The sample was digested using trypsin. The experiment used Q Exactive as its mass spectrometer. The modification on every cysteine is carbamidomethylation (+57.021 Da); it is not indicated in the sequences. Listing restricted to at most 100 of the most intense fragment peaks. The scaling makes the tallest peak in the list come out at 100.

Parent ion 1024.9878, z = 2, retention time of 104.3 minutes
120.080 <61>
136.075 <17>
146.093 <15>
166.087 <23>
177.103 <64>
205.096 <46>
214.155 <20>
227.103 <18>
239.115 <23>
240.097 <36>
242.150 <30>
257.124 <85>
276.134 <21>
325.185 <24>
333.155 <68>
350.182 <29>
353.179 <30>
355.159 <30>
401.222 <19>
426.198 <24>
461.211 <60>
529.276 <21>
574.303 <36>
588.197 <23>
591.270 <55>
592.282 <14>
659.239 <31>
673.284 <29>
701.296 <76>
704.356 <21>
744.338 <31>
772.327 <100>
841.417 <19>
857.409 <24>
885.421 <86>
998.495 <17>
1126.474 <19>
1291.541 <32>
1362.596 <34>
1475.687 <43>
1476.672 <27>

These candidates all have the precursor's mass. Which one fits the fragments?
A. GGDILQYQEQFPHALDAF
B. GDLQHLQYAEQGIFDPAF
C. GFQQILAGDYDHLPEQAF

Answer: C, GFQQILAGDYDHLPEQAF. Ion types: b and y; matched: 1 for A, 1 for B and 11 for C.

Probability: 99%
Annotation: y(1) 166.087, y(5) 591.270, y(6) 704.356, y(7) 841.417, y(11) 1291.541, y(12) 1362.596, y(13) 1475.687, b(2) 205.096, b(3) 333.155, b(4) 461.211, b(5) 574.303, y(12)-NH3++ 673.284, a(2) 177.103, int. QI-CO 214.155, int. PE 227.103, int. QI 242.150, int. QQ 257.124, int. FQ 276.134, int. PEQ 355.159, int. PEQA 426.198, immonium F 120.080, immonium Y 136.075